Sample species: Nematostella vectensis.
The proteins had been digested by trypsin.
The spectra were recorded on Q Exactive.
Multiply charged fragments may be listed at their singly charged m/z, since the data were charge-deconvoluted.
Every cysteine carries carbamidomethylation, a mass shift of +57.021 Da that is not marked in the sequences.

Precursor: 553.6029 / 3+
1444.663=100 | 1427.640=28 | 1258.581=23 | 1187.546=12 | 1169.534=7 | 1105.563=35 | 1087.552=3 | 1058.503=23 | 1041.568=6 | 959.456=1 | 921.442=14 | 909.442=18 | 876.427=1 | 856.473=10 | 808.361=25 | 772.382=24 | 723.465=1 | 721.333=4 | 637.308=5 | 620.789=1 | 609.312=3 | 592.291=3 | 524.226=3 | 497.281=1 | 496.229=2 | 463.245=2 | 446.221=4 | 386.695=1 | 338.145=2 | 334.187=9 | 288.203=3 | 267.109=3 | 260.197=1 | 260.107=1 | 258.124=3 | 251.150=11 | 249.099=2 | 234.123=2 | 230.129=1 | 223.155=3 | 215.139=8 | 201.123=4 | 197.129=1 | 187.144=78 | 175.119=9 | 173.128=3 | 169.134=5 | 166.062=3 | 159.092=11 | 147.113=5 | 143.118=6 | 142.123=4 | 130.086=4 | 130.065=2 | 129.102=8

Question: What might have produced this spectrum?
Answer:
1. TIWAEHLSEECKR - 99%

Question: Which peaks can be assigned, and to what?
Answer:
y1 175.119
y3 463.245
y4 592.291
y5 721.333
y6 808.361
y7 921.442
y8 1058.503
y9 1187.546
y10 1258.581
y11 1444.663
b2 215.139
y3-NH3 446.221
y9-H2O 1169.534
y10-H2O^2 620.789
y11-NH3 1427.640
b2-H2O 197.129
a2 187.144
int LS-CO 173.128
int LS 201.123
int HL-CO 223.155
int WA-CO 230.129
int EH-H2O 249.099
int HL 251.150
int WA 258.124
int EH 267.109
int AEH 338.145
int WAEH 524.226
Imm-W 159.092

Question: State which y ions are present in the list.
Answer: y1, y3, y4, y5, y6, y7, y8, y9, y10 and y11.

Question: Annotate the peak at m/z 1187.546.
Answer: The m/z 1187.546 peak is y9, meaning the last 9 residues (EHLSEECKR), charge 1+.